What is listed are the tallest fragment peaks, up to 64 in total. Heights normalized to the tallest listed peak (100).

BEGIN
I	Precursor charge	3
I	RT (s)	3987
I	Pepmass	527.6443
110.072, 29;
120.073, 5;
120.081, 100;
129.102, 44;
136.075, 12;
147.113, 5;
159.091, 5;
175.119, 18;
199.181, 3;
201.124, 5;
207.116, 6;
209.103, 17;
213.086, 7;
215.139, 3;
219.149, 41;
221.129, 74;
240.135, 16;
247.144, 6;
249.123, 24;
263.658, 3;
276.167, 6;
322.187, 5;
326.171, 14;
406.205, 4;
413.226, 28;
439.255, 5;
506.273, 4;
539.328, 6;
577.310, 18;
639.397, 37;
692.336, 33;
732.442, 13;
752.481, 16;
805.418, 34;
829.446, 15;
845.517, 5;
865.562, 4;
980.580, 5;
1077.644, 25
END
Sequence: FVEKPDLLLLHTR - 0.99
PTMs: none | Chemical formula: C74H121N19O19 | Precursor error: +1.6 ppm | Explained intensity: 53% | Species: Solanum lycopersicum | Precursor neutral mass: 1579.911 Da
Ion assignments: 175.119: y1, 276.167: y2, 413.226: y3, 207.116: y3^2, 263.658: y4^2, 639.397: y5, 752.481: y6, 865.562: y7, 980.580: y8, 1077.644: y9, 539.328: y9^2, 247.144: b2, 829.446: b7, 219.149: a2, 213.086: int. PD, 326.171: int. PDL, 439.255: int. PDLL, 110.072: imm H, 120.081: imm F

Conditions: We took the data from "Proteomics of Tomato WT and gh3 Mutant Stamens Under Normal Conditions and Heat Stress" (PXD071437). The sample under study is from Solanum lycopersicum. Experimental condition: strain: Micro-Tom; material: stamens from 10 mm floral buds. The protease used was trypsin. Data acquired on Q Exactive.